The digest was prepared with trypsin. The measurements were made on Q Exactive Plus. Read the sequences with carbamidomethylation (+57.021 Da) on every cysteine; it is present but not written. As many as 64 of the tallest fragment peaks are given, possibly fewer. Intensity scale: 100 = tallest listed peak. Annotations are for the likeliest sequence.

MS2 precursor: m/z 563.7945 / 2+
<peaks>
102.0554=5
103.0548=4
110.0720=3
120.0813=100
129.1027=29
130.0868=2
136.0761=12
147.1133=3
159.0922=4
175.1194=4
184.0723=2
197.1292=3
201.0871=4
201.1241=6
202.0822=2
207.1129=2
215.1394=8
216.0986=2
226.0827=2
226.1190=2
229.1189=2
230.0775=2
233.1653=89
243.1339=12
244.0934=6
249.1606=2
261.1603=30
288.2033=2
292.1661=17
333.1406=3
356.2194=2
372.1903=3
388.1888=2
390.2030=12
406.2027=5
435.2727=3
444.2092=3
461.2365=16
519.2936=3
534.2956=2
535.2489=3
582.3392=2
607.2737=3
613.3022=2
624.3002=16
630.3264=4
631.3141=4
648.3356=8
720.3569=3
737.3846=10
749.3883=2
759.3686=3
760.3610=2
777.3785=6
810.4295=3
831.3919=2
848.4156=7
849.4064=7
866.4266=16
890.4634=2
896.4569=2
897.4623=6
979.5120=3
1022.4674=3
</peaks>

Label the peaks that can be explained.
333.1406 y3+
461.2365 y4+
624.3002 y5+
737.3846 y6+
866.4266 y7+
979.5120 y8+
261.1603 b2+
390.2030 b3+
201.0871 y2-H2O+
444.2092 y4-NH3+
607.2737 y5-NH3+
720.3569 y6-NH3+
848.4156 y7-H2O+
849.4064 y7-NH3+
372.1903 b3-H2O+
648.3356 b5-H2O+
233.1653 a2+
215.1394 internal-LE-CO
216.0986 internal-NE-CO
226.0827 internal-NE-H2O
243.1339 internal-LE
244.0934 internal-NE
292.1661 internal-YK
356.2194 internal-LEL
519.2936 internal-LYKN
534.2956 internal-ELYK
535.2489 internal-YKNE
102.0554 imm E
120.0813 imm F
136.0761 imm Y

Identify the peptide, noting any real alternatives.
FLELYKNEA (high, 99%)

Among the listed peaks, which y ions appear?
y3, y4, y5, y6, y7 and y8.

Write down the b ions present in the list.
b2 and b3.

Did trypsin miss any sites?
The enzyme failed to cut after K6, giving a count of 1.